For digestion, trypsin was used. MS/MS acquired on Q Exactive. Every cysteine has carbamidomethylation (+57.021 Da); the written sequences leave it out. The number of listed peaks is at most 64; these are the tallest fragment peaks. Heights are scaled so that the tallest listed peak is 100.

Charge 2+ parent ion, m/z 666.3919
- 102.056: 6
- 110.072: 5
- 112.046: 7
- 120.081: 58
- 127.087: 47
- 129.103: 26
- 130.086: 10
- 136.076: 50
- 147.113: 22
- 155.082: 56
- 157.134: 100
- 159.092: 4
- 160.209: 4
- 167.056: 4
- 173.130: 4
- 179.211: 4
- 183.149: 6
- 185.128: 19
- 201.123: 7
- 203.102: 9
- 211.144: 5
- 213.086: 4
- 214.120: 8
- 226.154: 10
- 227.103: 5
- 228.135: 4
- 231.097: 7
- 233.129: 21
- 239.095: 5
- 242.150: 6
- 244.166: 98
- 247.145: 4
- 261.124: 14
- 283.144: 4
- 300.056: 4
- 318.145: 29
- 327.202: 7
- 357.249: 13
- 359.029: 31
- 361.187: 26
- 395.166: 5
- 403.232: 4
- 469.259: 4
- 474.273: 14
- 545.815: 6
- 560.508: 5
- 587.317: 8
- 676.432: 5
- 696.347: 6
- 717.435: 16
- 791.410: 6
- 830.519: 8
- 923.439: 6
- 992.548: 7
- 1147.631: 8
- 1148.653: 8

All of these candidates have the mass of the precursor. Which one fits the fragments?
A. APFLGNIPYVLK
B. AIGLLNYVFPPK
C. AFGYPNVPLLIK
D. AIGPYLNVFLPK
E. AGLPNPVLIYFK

Selected: D, AIGPYLNVFLPK.

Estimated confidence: 0.99
Matched peaks:
ion	m/z
Imm-F	120.081
int. GP-CO	127.087
y1-H2O	129.103
y1-NH3	130.086
Imm-Y	136.076
y1	147.113
int. GP	155.082
a2	157.134
int. LP-CO	183.149
b2	185.128
int. LP	211.144
int. NV	214.120
y2-H2O	226.154
int. LN	228.135
int. PY-CO	233.129
b3	242.150
y2	244.166
int. VF	247.145
int. PY	261.124
int. GPY	318.145
int. LNV	327.202
y3	357.249
int. NVF	361.187
int. LNVF	474.273
y9^2+	545.815
int. PYLNV	587.317
y6	717.435
y7	830.519